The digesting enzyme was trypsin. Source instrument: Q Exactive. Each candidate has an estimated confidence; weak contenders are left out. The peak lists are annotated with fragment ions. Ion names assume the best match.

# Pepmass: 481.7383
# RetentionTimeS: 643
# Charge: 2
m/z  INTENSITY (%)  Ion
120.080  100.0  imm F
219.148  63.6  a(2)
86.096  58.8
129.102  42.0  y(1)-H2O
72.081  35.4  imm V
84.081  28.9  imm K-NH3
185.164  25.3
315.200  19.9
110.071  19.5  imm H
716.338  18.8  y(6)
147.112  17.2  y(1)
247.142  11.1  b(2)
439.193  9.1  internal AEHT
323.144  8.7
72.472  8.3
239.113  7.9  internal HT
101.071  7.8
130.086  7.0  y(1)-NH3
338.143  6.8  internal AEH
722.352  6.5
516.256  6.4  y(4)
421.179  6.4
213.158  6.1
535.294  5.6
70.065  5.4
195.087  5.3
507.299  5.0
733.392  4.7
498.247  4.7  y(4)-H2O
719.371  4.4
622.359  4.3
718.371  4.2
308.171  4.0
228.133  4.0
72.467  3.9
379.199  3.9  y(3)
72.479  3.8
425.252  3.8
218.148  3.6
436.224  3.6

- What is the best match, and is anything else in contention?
  FVAEHTMK
Reliability: 98%

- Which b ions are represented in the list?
  b2.

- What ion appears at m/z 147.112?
  The ion y(1) accounts for m/z 147.112: the last residue (K), charge 1+.

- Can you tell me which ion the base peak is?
  The m/z 120.080 peak is imm F, meaning the immonium ion of phenylalanine.